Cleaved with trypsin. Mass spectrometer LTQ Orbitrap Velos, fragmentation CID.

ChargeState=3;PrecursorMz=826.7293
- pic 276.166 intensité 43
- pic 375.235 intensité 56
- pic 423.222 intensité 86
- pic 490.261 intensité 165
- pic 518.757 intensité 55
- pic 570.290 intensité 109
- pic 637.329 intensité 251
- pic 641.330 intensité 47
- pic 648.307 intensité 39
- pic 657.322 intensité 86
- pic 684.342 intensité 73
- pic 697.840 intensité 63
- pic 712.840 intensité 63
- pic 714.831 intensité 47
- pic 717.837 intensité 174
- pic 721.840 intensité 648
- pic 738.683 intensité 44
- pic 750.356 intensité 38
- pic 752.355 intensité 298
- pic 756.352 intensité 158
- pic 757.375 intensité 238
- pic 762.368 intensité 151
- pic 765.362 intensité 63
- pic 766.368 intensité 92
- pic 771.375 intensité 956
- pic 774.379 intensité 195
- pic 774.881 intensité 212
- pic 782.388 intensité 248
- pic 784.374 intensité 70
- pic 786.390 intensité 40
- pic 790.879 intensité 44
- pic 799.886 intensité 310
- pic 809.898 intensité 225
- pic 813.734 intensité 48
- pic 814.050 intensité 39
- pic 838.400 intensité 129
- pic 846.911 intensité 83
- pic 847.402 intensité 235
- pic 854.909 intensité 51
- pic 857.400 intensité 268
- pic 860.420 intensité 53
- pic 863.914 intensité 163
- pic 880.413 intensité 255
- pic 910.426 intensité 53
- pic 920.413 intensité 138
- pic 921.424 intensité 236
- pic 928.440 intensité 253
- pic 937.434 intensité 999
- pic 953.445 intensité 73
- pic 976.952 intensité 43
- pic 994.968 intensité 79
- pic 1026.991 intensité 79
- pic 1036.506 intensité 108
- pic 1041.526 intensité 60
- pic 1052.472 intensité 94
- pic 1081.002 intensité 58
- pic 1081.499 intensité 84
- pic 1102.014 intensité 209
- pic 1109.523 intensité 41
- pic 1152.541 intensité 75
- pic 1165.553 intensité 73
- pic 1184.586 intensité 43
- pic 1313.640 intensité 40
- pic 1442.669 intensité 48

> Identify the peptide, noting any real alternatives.
FGIGELTDHTLEEVGQDFDVTR, confident, 99%

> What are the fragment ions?
  937.434 y8+
  771.375 b14++
  721.840 b13++
  799.886 b15++
  752.355 y6+
  880.413 y7+
  637.329 y5+
  921.424 b17++
  1102.014 b20++
  490.261 y4+
  863.914 b16++
  762.368 b14-H2O++
  920.413 y8-NH3+
  1036.506 y9+
  1052.472 b19++
  657.322 b12++
  1081.499 y19++ 13C
  994.968 b18++
  1152.541 b21++
  1165.553 y10+
  712.840 b13-H2O++
  1081.002 y19++
  375.235 y3+
  518.757 y9++
  854.909 b16-H2O++
  1442.669 b13+
  790.879 b15-H2O++
  1184.586 b11+
  276.166 y2+
  1313.640 b12+
  648.307 b12-H2O++

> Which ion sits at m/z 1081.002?
m/z 1081.002 represents y19++, namely the last 19 residues (GELTDHTLEEVGQDFDVTR), charge 2+.